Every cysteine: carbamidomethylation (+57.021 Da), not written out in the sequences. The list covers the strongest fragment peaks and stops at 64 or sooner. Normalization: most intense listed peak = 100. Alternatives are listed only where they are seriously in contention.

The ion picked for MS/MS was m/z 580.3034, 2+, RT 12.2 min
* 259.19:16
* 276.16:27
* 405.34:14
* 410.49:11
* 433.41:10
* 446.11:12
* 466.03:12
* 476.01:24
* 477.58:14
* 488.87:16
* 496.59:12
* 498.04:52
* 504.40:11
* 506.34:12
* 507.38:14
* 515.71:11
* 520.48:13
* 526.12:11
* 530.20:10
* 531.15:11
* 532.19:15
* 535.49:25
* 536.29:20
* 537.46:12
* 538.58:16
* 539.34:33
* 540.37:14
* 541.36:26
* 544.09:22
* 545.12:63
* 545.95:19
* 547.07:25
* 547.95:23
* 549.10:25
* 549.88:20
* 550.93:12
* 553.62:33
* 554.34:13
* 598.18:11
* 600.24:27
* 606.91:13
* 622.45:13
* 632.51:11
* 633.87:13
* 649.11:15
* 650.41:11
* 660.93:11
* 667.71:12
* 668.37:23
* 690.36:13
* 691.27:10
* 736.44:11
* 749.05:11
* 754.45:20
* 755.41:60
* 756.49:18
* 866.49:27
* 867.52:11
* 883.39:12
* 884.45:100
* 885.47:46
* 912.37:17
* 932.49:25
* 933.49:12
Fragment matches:
539.34 y4
668.37 y5
755.41 y6
884.45 y7
276.16 b2
912.37 b7
650.41 y5-H2O
866.49 y7-H2O
259.19 b2-NH3
540.37 y4 13C
756.49 y6 13C
867.52 y7-H2O 13C
885.47 y7 13C
Candidates: {"FQESEER[Label:13C(6)]PK[Label:2H(4)]": "99%"}
Modified residues: a heavy SILAC label on R7 and a SILAC label on K9
Monoisotopic mass: 1158.5914 Da
Precursor mass error: +0.7 ppm
Bonds covered: 5 of 8
From protein: Heat shock 70 kDa protein 4 (HSPA4, P34932)
Location: 689-697
Organism: Homo sapiens
Precursor neutral mass: 1158.592 Da
Residues the ladder does not order: F1-Q2, E6-R7, P8-K9

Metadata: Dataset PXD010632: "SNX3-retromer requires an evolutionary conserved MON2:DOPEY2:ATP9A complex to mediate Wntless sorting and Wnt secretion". Taxon: Homo sapiens. The enzyme used for digestion was trypsin. Instrument used: LTQ Orbitrap Velos. Fragmentation used: CID. Fragment masses are of low resolution, good to about 0.5 m/z.